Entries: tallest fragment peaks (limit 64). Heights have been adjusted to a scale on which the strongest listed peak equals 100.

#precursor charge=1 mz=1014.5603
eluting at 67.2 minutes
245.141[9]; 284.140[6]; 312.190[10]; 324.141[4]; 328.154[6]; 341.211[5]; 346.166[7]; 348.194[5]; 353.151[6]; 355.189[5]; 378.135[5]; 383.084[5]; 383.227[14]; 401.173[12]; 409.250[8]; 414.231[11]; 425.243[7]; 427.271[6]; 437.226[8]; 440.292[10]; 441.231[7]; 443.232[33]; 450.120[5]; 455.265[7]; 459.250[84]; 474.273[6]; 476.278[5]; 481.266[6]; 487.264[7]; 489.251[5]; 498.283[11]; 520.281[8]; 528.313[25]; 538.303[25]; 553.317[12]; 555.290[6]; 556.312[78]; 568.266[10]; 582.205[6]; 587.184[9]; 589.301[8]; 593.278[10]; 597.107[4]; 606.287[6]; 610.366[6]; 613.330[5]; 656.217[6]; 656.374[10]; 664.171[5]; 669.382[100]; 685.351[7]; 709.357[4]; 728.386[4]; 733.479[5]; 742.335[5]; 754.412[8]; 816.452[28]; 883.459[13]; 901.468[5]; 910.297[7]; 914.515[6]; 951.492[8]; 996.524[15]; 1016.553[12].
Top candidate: TPFPLPTEL (confident, 99%)
Calculated mass: 1013.5433 Da | Matched intensity: 57% | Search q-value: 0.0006 | Protein match: UPF0606 protein KIAA1549 (KIAA1549, Q9HCM3) | Position in protein: 855-863
Fragment annotation: {"312.190": "int LPT", "328.154": "int PTE", "409.250": "int PLPT", "441.231": "y4-H2O", "443.232": "b4", "455.265": "int PFPL", "459.250": "y4", "528.313": "a5", "538.303": "b5-H2O", "556.312": "b5", "669.382": "y6", "754.412": "b7", "816.452": "y7", "883.459": "b8", "996.524": "precursor-H2O"}

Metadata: Source organism: Homo sapiens. Digestion protocol: none (no protease). Spectra were acquired on timsTOF SCP.